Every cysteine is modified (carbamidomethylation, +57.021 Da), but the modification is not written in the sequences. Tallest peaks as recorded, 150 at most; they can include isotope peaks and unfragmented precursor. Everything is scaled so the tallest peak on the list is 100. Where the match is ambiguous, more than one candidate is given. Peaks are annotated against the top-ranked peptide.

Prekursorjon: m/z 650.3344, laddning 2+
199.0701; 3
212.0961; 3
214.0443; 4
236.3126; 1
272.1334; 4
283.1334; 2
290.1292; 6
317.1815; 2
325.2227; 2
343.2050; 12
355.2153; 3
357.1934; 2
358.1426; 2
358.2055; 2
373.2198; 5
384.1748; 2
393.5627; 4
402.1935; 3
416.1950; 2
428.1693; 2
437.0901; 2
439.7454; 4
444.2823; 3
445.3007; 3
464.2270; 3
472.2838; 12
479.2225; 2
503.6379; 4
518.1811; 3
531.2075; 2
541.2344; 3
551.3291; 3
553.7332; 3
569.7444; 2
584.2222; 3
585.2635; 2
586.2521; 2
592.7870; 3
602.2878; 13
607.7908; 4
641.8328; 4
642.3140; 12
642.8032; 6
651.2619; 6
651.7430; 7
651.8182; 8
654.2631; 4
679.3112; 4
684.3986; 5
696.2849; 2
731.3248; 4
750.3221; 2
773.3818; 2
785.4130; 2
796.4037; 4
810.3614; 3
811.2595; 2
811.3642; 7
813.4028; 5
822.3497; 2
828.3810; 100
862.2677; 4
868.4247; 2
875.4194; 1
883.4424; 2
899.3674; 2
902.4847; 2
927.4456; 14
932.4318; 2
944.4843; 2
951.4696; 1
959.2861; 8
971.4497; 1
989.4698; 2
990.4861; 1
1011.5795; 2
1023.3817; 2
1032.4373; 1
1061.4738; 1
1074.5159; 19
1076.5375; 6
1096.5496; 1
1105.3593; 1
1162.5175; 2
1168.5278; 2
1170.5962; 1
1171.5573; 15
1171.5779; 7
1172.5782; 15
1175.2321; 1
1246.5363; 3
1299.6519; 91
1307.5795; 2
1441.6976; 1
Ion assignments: [(355.2153, "b(3)-H2O"), (373.2198, "b(3)"), (464.2270, "y(8)²⁺"), (472.2838, "b(4)"), (551.3291, "b(5)-H2O"), (585.2635, "y(5)-NH3"), (602.2878, "y(5)"), (641.8328, "p-NH3²⁺"), (731.3248, "y(6)"), (810.3614, "y(7)-H2O"), (811.3642, "y(7)-NH3"), (828.3810, "y(7)"), (927.4456, "y(8)"), (1074.5159, "y(9)"), (1171.5779, "y(10)"), (1299.6519, "p")]
Candidate sequences:
1) KPFVPENSPER, 99%
PTMs: none
Formula: C58H90N16O18
Monoisotopic mass: 1298.6619 Da
Matched intensity: 53%
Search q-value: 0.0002
From protein: Surfeit locus protein 1 (Surf1, P09925)
Protein's organism: Mus musculus
Precursor neutral mass: 1298.654 Da

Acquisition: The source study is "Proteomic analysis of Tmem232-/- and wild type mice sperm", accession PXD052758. Sample organism: Mus musculus. Sample conditions: material: sperm from caudal epididymis; time: 8 weeks old; multiplexed genotypes: Tmem232 knockout and wild type. The proteins were cleaved with trypsin. The experiment used timsTOF Pro as its mass spectrometer. Fragment peaks have been charge-reduced to 1+ wherever their charge could be determined.